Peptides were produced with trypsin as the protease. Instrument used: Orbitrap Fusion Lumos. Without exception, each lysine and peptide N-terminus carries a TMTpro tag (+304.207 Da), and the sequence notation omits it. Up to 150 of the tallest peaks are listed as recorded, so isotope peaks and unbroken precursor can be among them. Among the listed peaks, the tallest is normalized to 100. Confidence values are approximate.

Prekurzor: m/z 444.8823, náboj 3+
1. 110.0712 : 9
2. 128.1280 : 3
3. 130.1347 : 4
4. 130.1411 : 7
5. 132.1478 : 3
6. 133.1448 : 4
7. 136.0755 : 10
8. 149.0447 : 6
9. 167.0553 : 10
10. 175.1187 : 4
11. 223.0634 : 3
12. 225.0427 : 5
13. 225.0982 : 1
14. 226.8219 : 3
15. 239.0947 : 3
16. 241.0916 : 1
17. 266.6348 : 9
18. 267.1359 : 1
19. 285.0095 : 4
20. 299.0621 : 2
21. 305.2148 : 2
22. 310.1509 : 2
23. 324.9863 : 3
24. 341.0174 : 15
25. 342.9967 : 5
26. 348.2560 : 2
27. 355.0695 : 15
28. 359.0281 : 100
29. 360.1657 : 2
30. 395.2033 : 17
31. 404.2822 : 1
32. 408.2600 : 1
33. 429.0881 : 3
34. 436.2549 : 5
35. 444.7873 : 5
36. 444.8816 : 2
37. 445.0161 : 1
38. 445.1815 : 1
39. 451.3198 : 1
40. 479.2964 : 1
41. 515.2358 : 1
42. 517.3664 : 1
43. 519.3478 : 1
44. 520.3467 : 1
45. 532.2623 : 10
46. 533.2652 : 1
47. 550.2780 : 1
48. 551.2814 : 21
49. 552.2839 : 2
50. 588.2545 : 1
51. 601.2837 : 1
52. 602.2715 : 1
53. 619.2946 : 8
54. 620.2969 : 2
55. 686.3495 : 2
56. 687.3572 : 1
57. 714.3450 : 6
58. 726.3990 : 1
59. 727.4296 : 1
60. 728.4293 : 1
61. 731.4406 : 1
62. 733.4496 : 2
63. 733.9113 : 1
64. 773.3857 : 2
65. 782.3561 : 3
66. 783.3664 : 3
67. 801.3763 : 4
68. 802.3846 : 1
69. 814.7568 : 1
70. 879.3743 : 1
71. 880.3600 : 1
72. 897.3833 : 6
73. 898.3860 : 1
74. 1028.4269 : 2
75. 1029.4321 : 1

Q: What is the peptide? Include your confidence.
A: {"MDYSHGYR": "near certain"}

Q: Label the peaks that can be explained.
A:
H immonium	110.0712
tag reporter	128.1280
tag reporter	130.1347
tag reporter	130.1411
tag reporter	132.1478
tag reporter	133.1448
Y immonium	136.0755
y1	175.1187
y4^2	266.6348
y4^2 iso1	267.1359
whole tag	305.2148
y5^2	310.1509
y3	395.2033
a1	408.2600
b1	436.2549
prec^3	444.8816
internal-YSHG	445.1815
y4-NH3	515.2358
y4	532.2623
y4 iso1	533.2652
b2	551.2814
b2 iso1	552.2839
y5-H2O	601.2837
y5-NH3	602.2715
y5	619.2946
y5 iso1	620.2969
a3	686.3495
a3 iso1	687.3572
b3	714.3450
a4	773.3857
y6	782.3561
y6 iso1	783.3664
b4	801.3763
b4 iso1	802.3846
y7-H2O	879.3743
y7-NH3	880.3600
y7	897.3833
y7 iso1	898.3860

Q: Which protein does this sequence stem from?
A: Uncharacterized protein (Bd2005, Q6MLK3), residues 162 to 169.

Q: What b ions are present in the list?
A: b1, b2, b3 and b4.

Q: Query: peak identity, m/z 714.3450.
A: For m/z 714.3450, the assignment is b3: the first 3 residues (MDY), charge 1+.

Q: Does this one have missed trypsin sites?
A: It has none.